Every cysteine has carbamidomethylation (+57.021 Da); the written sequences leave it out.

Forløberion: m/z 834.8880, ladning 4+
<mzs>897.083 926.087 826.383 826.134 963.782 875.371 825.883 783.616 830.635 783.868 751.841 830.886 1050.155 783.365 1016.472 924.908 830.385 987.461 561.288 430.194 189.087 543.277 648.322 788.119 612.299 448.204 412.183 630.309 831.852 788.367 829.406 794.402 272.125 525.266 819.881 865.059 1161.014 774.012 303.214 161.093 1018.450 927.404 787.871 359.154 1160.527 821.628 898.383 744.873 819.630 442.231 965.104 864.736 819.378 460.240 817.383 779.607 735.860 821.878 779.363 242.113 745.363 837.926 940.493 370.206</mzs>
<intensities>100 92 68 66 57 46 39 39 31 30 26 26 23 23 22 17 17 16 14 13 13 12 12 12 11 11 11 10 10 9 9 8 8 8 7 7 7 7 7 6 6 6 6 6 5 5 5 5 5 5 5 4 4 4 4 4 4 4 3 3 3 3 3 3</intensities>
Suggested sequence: TSTSALSPGSKPSTWVSCPGEEENQATEDKR [90%]
Formula: C137H218N40O55S
Share of listed intensity explained: 62%
Bonds covered: 13 of 30
Precursor neutral mass: 3335.523 Da
Identified fragments: 161.093 a2 | 189.087 b2 | 242.113 int. SPG | 272.125 b3-H2O | 303.214 y2 | 359.154 b4-H2O | 370.206 int. PGSK | 430.194 b5-H2O | 448.204 b5 | 543.277 b6-H2O | 561.288 b6 | 630.309 b7-H2O | 648.322 b7 | 735.860 b15-H2O 2+ | 744.873 b15 2+ | 751.841 y13 2+ | 774.012 y20 3+ | 787.871 y29 4+ | 788.119 y29 4+ isotope | 788.367 y29 4+ 2nd isotope | 794.402 b16 2+ | 830.385 precursor-H2O 4+ | 830.635 precursor-NH3 4+ | 830.886 precursor-NH3 4+ isotope | 831.852 y14 2+ | 837.926 b17 2+ | 864.736 y23 3+ | 875.371 y15 2+ | 897.083 y24 3+ | 924.908 y16 2+ | 926.087 y25 3+ | 963.782 y26 3+ | 987.461 y27 3+ | 1016.472 y28 3+ | 1050.155 y29 3+

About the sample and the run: Recorded for this sample: run type: standard. Fragmented by HCD. No biological sample was used; the peptides were synthesised.